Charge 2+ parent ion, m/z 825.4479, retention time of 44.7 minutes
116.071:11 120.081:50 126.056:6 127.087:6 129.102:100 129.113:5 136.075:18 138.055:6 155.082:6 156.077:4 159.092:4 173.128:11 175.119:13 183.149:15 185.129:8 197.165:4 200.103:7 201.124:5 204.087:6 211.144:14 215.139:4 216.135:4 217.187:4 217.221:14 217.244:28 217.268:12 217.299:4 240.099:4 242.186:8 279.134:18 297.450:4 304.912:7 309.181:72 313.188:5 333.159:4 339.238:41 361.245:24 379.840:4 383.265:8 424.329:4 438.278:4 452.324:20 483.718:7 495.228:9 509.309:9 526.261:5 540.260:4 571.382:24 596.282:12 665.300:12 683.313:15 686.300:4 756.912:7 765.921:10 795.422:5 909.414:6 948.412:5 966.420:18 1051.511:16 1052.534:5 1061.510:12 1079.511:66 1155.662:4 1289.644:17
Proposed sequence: AGAASHTSPEGIPIKLT, 0.99
Modifications: none; Molecular formula: C72H120N20O24; Theoretical neutral mass: 1648.8784 Da; Explained intensity: 40%; Measured neutral mass: 1648.881 Da; Residues whose order the peaks leave open: A1-A3, A4-H6, P9-E10, P13-I14, K15-L16
Annotated peaks: 200.103 (b3), 215.139 (y2-18), 333.159 (b8-18^2), 339.238 (PIK internal), 361.245 (y3), 452.324 (IPIK internal), 483.718 (b11^2), 495.228 (b6), 540.260 (b12^2), 571.382 (y5), 596.282 (b7), 665.300 (b8-18), 683.313 (b8), 756.912 (b16-18^2), 765.921 (b16^2), 909.414 (b10), 948.412 (b11-18), 966.420 (b11), 1051.511 (a12), 1061.510 (b12-18), 1079.511 (b12), 1155.662 (y11), 1289.644 (b14)

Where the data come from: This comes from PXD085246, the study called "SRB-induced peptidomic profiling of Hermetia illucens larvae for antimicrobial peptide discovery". The biological source of the sample is Hermetia illucens. The study looks for antimicrobial peptides that black soldier fly larvae make when challenged with the sulfate-reducing bacterium Desulfovibrio vulgaris. Fifth-instar larvae injected with D. vulgaris were compared with untreated control larvae by peptidomics, and upregulated peptides were screened as antimicrobial candidates. Experimental condition: material: whole larvae; time: fifth-instar larvae, 24 h after challenge; treatment: untreated control; extract: 8 M urea lysate, ultrafiltration filtrate (peptides). The peptides under study were measured in the absence of a protease digestion step. The measurements used Q Exactive HF-X as the mass spectrometer and HCD for fragmentation.